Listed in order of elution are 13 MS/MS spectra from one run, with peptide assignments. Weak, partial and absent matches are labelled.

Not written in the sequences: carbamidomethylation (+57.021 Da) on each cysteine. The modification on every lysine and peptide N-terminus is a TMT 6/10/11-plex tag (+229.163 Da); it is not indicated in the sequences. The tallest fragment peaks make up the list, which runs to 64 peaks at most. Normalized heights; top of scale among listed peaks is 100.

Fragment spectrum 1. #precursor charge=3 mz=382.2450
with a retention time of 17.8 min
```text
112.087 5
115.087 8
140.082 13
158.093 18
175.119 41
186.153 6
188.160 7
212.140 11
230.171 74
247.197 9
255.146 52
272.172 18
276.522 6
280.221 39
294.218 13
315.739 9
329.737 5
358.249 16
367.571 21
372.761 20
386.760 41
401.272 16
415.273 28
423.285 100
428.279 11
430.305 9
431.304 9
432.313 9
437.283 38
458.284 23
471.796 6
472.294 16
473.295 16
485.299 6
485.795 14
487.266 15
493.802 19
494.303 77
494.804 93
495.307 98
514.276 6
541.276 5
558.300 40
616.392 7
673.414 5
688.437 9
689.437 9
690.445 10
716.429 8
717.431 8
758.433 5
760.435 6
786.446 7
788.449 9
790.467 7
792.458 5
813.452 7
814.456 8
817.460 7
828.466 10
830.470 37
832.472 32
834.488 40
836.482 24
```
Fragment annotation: y1 +R (175.119), y2 +P (272.172), y5 +GGT (487.266), y6 +A (558.300), b1²⁺ +K (294.218), b2²⁺ +A (329.737), b3²⁺ +G (358.249), b4²⁺ +G (386.760), b5²⁺ +T (437.283), y1-NH3 (158.093), y2-NH3 (255.146), y6-NH3 (541.276), b5-H2O²⁺ (428.279), R-NH3 immonium (112.087), tag ion (230.171)
Peptide matches:
  KAGGTPR | near certain
Molecular formula: C44[13C]8H91N13[15N]2O13; Intensity explained: 29%; Backbone bonds with an ion: 6 of 6; Protein match: Histone H1.2 (H1-2, P16403)

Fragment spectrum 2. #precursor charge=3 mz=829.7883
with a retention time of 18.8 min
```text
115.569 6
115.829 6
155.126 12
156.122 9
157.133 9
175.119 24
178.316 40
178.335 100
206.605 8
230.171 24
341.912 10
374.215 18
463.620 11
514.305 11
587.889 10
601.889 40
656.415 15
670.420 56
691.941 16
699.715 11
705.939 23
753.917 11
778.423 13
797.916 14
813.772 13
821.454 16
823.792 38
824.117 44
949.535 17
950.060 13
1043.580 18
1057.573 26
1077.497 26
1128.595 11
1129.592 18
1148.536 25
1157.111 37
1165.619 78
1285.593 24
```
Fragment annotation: y1 +R (175.119), y4 +AAG (374.215), y12 (1077.497), y13 +A (1148.536), y14 +H (1285.593), b4²⁺ (601.889), b5²⁺ +H (670.420), b6²⁺ +A (705.939), b12²⁺ (949.535), b14²⁺ +SE (1057.573), b17²⁺ +AAG (1157.111), p-H2O³⁺ (823.792), p-NH3³⁺ (824.117), tag ion (230.171)
Peptide matches:
  KEKEHASGSGAQSEAAGR | very likely
Molecular formula: C95[13C]12H178N29[15N]3O35; Intensity explained: 47%; Backbone bonds with an ion: 6 of 17; Protein match: Nuclear mitotic apparatus protein 1 (NUMA1, Q14980)

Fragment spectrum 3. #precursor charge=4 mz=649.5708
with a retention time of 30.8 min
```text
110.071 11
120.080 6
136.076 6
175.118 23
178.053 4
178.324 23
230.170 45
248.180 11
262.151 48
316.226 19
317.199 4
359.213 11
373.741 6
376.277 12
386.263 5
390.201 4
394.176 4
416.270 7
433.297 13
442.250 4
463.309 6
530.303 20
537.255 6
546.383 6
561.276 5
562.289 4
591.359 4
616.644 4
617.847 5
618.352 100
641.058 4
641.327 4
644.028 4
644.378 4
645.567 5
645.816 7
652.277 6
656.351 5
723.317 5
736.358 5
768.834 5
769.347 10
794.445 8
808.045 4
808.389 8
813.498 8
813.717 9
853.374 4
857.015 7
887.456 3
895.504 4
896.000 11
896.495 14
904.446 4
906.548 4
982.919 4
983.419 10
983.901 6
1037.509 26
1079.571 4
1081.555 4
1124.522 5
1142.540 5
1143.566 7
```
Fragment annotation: y1 +R (175.118), y3²⁺ +VK (316.226), y4²⁺ +D (373.741), y7²⁺ +SPE (530.303), y9²⁺ +HD (656.351), b1 +C (390.201), b3 +MM (652.277), b4 +A (723.317), b10²⁺ (768.834), b14²⁺ (982.919), H immonium (110.071), Y immonium (136.076), tag ion (230.170)
Peptide matches:
  CMMAQYNRHDSPEDVKR | near certain
Molecular formula: C102[13C]8H177N31[15N]2O33S3; Intensity explained: 25%; Backbone bonds with an ion: 8 of 16; Protein match: Stress-induced-phosphoprotein 1 (STIP1, P31948)

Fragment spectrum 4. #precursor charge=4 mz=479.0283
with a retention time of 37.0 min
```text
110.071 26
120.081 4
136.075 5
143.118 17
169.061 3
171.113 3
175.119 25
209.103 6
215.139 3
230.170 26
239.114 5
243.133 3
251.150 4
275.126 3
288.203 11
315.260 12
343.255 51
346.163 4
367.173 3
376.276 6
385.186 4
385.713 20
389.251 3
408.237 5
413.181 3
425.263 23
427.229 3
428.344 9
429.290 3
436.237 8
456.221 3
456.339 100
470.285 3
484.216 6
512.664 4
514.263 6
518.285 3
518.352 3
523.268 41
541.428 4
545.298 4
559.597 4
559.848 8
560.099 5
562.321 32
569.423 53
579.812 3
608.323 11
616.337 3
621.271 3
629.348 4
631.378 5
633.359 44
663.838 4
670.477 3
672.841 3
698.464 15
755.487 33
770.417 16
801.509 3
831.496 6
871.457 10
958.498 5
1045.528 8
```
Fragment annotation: y1 +R (175.119), y2 +L (288.203), y3 +H (425.263), y4 +H (562.321), y5 +A (633.359), y6 +H (770.417), y6²⁺ (385.713), y7 +T (871.457), y7²⁺ (436.237), y8 +S (958.498), y9 +S (1045.528), y9²⁺ (523.268), y10²⁺ +I (579.812), y11²⁺ +G (608.323), y12²⁺ +E (672.841), b1 +L (343.255), b2 +L (456.339), b3 +L (569.423), b4 +E (698.464), b5 +G (755.487), y3-NH3 (408.237), y4-NH3 (545.298), y5-NH3 (616.337), y7-H2O²⁺ (427.229), y9-H2O²⁺ (514.263), y12-H2O²⁺ (663.838), a1 (315.260), a2 (428.344), a3 (541.428), int. GI-CO (143.118), int. GI (171.113), int. HA (209.103), int. LE-CO (215.139), int. TH (239.114), int. LE (243.133), int. HL (251.150), int. HH (275.126), int. HAH (346.163), int. SSTH (413.181), H immonium (110.071), tag ion (230.170)
Peptide matches:
  LLLEGISSTHAHHLR | near certain
Molecular formula: C82[13C]4H142N25[15N]O23; Intensity explained: 88%; Backbone bonds with an ion: 14 of 14; Protein match: Endophilin-B1 (SH3GLB1, Q9Y371)

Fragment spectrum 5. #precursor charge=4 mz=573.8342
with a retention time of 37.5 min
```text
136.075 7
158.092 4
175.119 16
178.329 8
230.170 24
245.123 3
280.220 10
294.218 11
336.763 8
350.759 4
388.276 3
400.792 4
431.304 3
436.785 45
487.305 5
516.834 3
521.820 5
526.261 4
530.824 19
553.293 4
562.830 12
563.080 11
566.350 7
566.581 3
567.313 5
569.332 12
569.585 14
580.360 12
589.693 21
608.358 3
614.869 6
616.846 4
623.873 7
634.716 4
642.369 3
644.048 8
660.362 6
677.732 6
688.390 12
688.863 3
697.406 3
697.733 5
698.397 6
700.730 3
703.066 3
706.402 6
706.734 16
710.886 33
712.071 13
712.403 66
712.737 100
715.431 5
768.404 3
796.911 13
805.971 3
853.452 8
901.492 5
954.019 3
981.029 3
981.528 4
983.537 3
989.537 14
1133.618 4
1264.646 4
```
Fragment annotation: y1 +R (175.119), y4 +YTS (526.261), y7 +SYK (1133.618), y7²⁺ (567.313), y8²⁺ +V (616.846), y9²⁺ +S (660.362), y10²⁺ +T (710.886), y11²⁺ +D (768.404), y12²⁺ +G (796.911), y13²⁺ +I (853.452), b1²⁺ +K (294.218), b2²⁺ +I (350.759), b4²⁺ +GD (436.785), b5²⁺ +T (487.305), b6²⁺ +S (530.824), b7²⁺ +V (580.360), b8²⁺ +S (623.873), b10³⁺ +YK (589.693), b11³⁺ +Y (644.048), b12³⁺ +T (677.732), b13³⁺ +S (706.734), y1-NH3 (158.092), y2-NH3 (245.123), b6-H2O²⁺ (521.820), b8-H2O²⁺ (614.869), p-H2O⁴⁺ (569.332), p-NH3⁴⁺ (569.585), int. SYK (608.358), Y immonium (136.075), tag ion (230.170)
Peptide matches:
  KIGDTSVSYKYTSR | near certain
Molecular formula: C94[13C]12H173N22[15N]3O30; Intensity explained: 49%; Backbone bonds with an ion: 12 of 13; Protein match: Lamin-B1 (LMNB1, P20700)

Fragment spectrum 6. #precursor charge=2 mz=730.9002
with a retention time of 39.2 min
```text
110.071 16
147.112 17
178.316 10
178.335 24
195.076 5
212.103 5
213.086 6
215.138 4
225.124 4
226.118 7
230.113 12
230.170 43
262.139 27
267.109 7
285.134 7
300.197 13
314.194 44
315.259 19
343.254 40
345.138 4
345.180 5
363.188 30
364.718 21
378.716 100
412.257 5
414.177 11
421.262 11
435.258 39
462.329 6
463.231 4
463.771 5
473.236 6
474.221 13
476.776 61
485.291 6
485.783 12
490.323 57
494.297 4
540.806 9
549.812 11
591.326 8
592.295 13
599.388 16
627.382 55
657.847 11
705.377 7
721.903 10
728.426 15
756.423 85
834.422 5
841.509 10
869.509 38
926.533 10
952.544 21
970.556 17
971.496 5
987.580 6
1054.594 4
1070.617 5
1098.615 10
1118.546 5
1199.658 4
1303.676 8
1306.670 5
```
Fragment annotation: y6 (834.422), b4 (627.382), b6 +LE (869.509), b6²⁺ (435.258), b7 +T (970.556), b7²⁺ (485.783), y2-NH3 (314.194), b7-H2O (952.544), b7-H2O²⁺ (476.776), a4 (599.388), a6 (841.509), p-H2O²⁺ (721.903), tag ion (230.170)
Peptide matches:
  RPGSLETCRR | likely

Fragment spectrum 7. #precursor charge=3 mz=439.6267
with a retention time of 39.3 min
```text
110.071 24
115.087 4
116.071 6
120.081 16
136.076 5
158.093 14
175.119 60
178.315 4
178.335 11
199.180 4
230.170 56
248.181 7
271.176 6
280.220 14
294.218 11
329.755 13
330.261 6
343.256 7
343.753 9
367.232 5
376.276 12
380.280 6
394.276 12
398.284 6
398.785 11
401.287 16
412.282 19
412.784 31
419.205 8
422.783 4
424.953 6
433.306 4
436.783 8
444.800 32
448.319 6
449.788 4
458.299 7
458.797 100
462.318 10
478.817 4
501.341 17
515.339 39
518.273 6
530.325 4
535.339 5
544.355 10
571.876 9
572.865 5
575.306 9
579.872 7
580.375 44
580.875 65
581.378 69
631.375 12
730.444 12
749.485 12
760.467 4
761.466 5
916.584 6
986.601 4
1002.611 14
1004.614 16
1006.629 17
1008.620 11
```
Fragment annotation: y1 +R (175.119), y3 +LL (401.287), y4 +E (530.325), y5 +T (631.375), y6 +V (730.444), b1²⁺ +K (294.218), b2²⁺ +V (343.753), b3²⁺ +T (394.276), b4 +E (916.584), b4²⁺ (458.797), b5²⁺ +L (515.339), b6²⁺ +L (571.876), y1-NH3 (158.093), y2-NH3 (271.176), b4-H2O²⁺ (449.788), tag ion (230.170)
Peptide matches:
  KVTELLR | near certain
Molecular formula: C54[13C]8H111N13[15N]2O15; Intensity explained: 38%; Backbone bonds with an ion: 6 of 6; Protein match: Syntaxin-binding protein 2 (STXBP2, Q15833)

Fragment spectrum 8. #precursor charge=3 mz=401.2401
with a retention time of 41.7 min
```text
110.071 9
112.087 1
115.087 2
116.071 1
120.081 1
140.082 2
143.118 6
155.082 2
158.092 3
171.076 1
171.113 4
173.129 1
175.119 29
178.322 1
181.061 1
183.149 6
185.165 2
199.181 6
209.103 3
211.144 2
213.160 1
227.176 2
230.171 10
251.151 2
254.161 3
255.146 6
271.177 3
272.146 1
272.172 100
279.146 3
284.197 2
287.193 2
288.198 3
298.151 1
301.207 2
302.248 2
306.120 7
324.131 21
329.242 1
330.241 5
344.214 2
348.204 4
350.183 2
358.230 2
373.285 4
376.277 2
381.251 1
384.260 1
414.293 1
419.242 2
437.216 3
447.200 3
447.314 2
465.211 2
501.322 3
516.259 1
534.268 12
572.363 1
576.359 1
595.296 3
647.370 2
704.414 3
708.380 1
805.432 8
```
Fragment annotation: y1 +R (175.119), b1 +A (301.207), b2 +L (414.293), b3 +S (501.322), b4 +A (572.363), y1-NH3 (158.092), R-NH3 immonium (112.087), tag ion (230.171)
Peptide matches:
  ALSAEAALAR | very likely
Molecular formula: C49[13C]4H93N14[15N]O16; Intensity explained: 15%; Backbone bonds with an ion: 5 of 9; Protein match: Protein arginine N-methyltransferase 3 (PRMT3, O60678)

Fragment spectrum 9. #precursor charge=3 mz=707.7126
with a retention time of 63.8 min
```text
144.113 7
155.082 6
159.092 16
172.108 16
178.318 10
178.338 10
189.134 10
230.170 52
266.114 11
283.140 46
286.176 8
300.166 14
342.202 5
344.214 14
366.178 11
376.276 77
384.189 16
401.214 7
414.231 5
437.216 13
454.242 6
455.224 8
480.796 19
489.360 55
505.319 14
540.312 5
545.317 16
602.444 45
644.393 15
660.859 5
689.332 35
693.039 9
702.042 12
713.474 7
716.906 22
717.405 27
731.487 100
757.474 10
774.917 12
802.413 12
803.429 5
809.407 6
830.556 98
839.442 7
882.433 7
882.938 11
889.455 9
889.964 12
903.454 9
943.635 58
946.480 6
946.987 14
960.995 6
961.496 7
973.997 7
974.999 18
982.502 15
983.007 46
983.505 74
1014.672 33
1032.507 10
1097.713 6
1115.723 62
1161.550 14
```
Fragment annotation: y1 +K (376.276), y2 +E (505.319), y5²⁺ +WLR (480.796), y6²⁺ +E (545.317), y9²⁺ +LTE (716.906), y12²⁺ +TED (889.455), b1 +N (344.214), b4 +TED (689.332), b5 +L (802.413), b6 +T (903.454), b7 +E (1032.507), b8 +E (1161.550), y3-NH3 (644.393), y4-NH3 (757.474), p-NH3³⁺ (702.042), W immonium (159.092), tag ion (230.170), y9²⁺+i (717.405), y12²⁺+i (889.964)
Peptide matches:
  NTEDLTEEWLREK | near certain
Molecular formula: C87[13C]8H151N21[15N]2O31; Intensity explained: 30%; Backbone bonds with an ion: 8 of 12; Protein match: Glia maturation factor beta (GMFB, P60983)

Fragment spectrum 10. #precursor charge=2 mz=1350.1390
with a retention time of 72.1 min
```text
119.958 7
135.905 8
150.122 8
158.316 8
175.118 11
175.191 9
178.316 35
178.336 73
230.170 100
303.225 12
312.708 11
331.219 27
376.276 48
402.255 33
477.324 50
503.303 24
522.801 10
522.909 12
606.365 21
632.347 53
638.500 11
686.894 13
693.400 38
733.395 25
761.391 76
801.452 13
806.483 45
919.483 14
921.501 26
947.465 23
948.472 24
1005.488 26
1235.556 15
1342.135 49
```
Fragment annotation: y1 +K (376.276), y2 +T (477.324), y3 +E (606.365), y4 +S (693.400), y5 +L (806.483), y6 +D (921.501), b1 +T (331.219), b2 +A (402.255), b3 +T (503.303), b4 +E (632.347), b5 +E (761.391), b6 +W (947.465), a1 (303.225), a5 (733.395), tag ion (230.170), b6+i (948.472)
Peptide matches:
  TATEEWGTEDWNEDLSETK | near certain
Molecular formula: C111[13C]8H177N25[15N]2O44; Intensity explained: 65%; Backbone bonds with an ion: 12 of 18; Protein match: Ubiquitin-associated protein 2-like (UBAP2L, Q14157)

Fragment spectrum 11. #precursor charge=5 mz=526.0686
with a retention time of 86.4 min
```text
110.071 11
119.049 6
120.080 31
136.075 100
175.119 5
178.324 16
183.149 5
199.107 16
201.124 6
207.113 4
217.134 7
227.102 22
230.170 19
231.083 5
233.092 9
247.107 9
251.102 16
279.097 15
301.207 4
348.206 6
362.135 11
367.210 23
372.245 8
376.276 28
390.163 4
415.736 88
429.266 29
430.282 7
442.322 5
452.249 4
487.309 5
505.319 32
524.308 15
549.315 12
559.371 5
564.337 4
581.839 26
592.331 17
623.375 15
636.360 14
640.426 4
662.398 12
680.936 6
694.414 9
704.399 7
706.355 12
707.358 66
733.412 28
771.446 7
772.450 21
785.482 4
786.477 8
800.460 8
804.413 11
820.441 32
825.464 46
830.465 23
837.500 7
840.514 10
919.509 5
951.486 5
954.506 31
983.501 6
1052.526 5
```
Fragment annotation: y1 +K (376.276), y2 +E (505.319), y3 +M (636.360), y4 +P (733.412), y4²⁺ (367.210), y5 +P (830.465), y5²⁺ (415.736), b1 +A (301.207), b2 +A (372.245), b3 +G (429.266), b4 +Y (592.331), b5 +D (707.358), b6 +L (820.441), b7 +Y (983.501), y2-H2O (487.309), y14-H2O²⁺ (951.486), b8-H2O (1052.526), a4 (564.337), int. YS-H2O (233.092), int. YS (251.102), int. YD (279.097), Y immonium (136.075), tag ion (230.170)
Peptide matches:
  AAGYDLYSAYDYTIPPMEK | near certain
Molecular formula: C116[13C]8H182N22[15N]2O36S; Intensity explained: 55%; Backbone bonds with an ion: 12 of 18; Protein match: Deoxyuridine 5'-triphosphate nucleotidohydrolase, mitochondrial (DUT, P33316)

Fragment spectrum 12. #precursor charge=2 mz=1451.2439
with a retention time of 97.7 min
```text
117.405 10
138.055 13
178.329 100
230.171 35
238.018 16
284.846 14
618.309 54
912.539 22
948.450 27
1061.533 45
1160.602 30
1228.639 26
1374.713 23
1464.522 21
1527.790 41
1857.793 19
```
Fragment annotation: y8 (912.539), y11 +GVC (1228.639), y14 +AVE (1527.790), b3 +ICD (618.309), b6 +GCI (948.450), b7 +I (1061.533), b8 +V (1160.602), b10 +VD (1374.713), tag ion (230.171)
Peptide matches:
  ICDGCIIVVDAVEGVCPQTQAVLR | very likely
Molecular formula: C120[13C]4H210N33[15N]O39S3; Intensity explained: 61%; Backbone bonds with an ion: 7 of 23; Protein match: Elongation factor-like GTPase 1 (EFL1, Q7Z2Z2)

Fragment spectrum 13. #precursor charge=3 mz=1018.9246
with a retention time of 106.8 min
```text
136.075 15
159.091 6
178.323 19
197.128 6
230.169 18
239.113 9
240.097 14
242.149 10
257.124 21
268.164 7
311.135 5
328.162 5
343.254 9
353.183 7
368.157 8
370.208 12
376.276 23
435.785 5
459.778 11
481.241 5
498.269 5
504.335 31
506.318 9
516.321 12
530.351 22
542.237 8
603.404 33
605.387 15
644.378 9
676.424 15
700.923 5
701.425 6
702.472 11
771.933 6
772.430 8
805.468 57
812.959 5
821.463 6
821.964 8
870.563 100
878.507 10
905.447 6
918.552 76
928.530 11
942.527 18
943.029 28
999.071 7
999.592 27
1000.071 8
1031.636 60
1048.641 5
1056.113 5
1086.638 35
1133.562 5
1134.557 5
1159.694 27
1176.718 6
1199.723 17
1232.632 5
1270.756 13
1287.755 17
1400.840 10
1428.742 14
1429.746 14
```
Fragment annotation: y1 +K (376.276), y2 +Q (504.335), y3 +V (603.404), y4 +V (702.472), y6 +PA (870.563), y6²⁺ (435.785), y8 +SE (1086.638), y9 +L (1199.723), y10 +A (1270.756), b1 +I (343.254), b2 +Y (506.318), b3 +V (605.387), b4 +A (676.424), b5 +E (805.468), b6 +L (918.552), b7 +I (1031.636), b8 +Q (1159.694), b9 +Q (1287.755), b10 +L (1400.840), int. IQ (242.149), int. QQ (257.124), int. PAV (268.164), int. QQA (328.162), int. IQQ (370.208), int. QQLQ (498.269), Y immonium (136.075), tag ion (230.169)
Peptide matches:
  IYVAELIQQLQQQALSEPAVVQK | near certain
Molecular formula: C133[13C]8H234N32[15N]2O40; Intensity explained: 65%; Backbone bonds with an ion: 18 of 22; Protein match: Large ribosomal subunit protein bL28m (MRPL28, Q13084)

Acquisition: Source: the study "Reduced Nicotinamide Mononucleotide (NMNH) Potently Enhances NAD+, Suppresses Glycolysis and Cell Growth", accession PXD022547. The sample comes from Homo sapiens. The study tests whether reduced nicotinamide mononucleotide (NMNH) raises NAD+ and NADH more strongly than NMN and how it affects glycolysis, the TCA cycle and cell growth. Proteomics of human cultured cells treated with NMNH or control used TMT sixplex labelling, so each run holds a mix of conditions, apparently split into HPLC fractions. Proteins extracted in 8 M urea, reduced, alkylated, trypsin digested 14 h, TMT sixplex labelled, pooled, desalted, HPLC fractionated; nano-LC-MS/MS on Orbitrap Fusion Lumos in data-dependent acquisition. Experimental condition: material: cultured cells. Digestion was done with trypsin. MS2 spectra: HCD, acquired on Orbitrap Fusion Lumos.